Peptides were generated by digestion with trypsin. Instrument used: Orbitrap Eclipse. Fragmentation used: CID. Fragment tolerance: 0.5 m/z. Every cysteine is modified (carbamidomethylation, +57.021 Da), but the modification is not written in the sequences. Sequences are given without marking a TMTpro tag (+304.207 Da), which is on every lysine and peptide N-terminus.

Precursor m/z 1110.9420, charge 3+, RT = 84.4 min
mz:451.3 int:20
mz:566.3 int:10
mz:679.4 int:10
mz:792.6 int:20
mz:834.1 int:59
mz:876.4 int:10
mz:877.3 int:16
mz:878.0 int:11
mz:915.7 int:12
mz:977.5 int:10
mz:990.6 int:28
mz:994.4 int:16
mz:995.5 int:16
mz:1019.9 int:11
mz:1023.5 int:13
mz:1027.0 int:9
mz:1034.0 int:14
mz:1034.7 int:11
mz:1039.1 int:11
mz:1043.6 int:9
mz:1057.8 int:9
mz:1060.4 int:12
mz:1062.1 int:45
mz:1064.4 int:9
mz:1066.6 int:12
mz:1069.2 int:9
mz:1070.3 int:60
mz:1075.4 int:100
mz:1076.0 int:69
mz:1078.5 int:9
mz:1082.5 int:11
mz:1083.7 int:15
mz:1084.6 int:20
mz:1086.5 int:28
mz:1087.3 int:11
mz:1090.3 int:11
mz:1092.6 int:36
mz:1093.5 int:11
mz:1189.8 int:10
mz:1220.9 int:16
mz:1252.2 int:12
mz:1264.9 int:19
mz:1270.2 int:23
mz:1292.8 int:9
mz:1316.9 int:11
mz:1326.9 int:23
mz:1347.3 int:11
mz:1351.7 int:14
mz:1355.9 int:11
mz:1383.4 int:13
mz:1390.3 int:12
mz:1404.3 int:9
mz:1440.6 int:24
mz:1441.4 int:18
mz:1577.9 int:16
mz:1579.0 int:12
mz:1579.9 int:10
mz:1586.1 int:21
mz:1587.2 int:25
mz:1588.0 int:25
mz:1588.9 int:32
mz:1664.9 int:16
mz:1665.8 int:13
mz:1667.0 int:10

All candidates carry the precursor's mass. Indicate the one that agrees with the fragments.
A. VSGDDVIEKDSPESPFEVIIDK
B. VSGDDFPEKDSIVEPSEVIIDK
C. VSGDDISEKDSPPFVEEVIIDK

Answer: A, VSGDDVIEKDSPESPFEVIIDK. Tally of matched b and y ions: 19 for A, 11 for B and 9 for C.

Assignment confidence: 0.99
Fragment annotation: {"451.3": "y1", "566.3": "y2", "679.4": "y3", "792.6": "y4", "834.1": "b10++", "990.6": "b7", "1034.0": "b14++", "1082.5": "b15++", "1220.9": "b17++", "1264.9": "y8", "1270.2": "b18++", "1326.9": "b19++", "1351.7": "y9", "1383.4": "b20++ or y19-H2O++", "1577.9": "y11", "1579.0": "y11 M+1", "1664.9": "y12", "1665.8": "y12 M+1"}